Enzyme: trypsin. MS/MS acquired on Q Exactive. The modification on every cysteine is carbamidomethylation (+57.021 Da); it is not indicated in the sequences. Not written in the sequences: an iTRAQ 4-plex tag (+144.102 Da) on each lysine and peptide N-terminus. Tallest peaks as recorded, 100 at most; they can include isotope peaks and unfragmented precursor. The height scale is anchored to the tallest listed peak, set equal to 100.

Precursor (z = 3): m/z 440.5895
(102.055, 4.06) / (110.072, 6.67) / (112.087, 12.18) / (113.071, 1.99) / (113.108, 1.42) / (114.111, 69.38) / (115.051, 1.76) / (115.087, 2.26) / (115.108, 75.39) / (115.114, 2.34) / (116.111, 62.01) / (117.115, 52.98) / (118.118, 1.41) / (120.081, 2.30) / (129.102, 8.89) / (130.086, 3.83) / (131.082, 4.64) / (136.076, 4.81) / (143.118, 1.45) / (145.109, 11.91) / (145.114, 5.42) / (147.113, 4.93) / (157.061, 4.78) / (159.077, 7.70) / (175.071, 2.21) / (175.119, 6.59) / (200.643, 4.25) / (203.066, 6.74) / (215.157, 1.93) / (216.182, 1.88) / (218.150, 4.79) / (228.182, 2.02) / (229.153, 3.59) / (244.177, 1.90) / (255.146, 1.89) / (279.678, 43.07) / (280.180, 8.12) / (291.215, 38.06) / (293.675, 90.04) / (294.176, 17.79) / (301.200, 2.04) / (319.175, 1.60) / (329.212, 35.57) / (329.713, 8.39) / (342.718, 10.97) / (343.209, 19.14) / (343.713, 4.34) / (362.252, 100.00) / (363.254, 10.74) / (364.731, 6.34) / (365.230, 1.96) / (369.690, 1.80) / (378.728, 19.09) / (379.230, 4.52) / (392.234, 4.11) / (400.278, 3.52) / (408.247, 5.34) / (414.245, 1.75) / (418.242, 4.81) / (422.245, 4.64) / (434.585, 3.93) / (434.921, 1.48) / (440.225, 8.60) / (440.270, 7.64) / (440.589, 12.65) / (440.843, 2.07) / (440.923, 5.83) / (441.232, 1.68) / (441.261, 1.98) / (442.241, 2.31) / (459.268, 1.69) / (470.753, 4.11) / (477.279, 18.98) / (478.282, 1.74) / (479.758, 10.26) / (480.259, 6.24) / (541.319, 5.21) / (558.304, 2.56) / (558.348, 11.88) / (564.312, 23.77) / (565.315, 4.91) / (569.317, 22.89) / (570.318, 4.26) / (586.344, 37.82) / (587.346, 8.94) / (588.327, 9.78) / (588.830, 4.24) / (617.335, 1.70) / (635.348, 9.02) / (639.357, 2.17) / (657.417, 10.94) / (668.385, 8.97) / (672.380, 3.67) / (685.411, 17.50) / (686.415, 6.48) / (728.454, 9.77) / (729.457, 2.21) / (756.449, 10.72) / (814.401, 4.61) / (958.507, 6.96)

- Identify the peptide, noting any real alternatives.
  VRGEVASDAK
Match probability: 99%

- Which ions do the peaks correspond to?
  362.252 -> y2+, 293.675 -> b4++, 115.108 -> reporter ion, 114.111 -> reporter ion, 116.111 -> reporter ion, 117.115 -> reporter ion, 291.215 -> y1+, 586.344 -> b4+, 564.312 -> y4+, 569.317 -> b4-NH3+, 343.209 -> b5++, 378.728 -> b6++, 477.279 -> y3+, 294.176 -> b4++ 13C, 685.411 -> b5+, 440.589 -> prec+++, 112.087 -> R-NH3 immonium, 145.109 -> cleaved tag, 558.348 -> a4+, 657.417 -> a5+, 363.254 -> y2+ 13C, 756.449 -> b6+, 479.758 -> b8++, 728.454 -> a6+, 635.348 -> y5+, 668.385 -> b5-NH3+, 587.346 -> b4+ 13C, 159.077 -> internal AS, 958.507 -> b8+, 203.066 -> internal SD, 686.415 -> b5+ 13C, 480.259 -> b8++ 13C, 440.923 -> prec+++ 13C, 565.315 -> y4+ 13C, 131.082 -> internal AS-CO, 422.245 -> b7++, 379.230 -> b6++ 13C, 343.713 -> b5++ 13C, 570.318 -> b4-NH3+ 13C, 200.643 -> b2++, 470.753 -> b8-H2O++, 102.055 -> E immonium, 434.585 -> prec-H2O+++, 229.153 -> b3++, 400.278 -> b2+, 115.114 -> reporter ion, 442.241 -> internal RGEV, 175.071 -> internal SD-CO, 729.457 -> a6+ 13C, 441.261 -> prec+++ 13C2, 244.177 -> b1+, 216.182 -> a1+, 478.282 -> y3+ 13C, 617.335 -> y5-H2O+, 459.268 -> y3-H2O+, 434.921 -> prec-H2O+++ 13C, 118.118 -> reporter ion 13C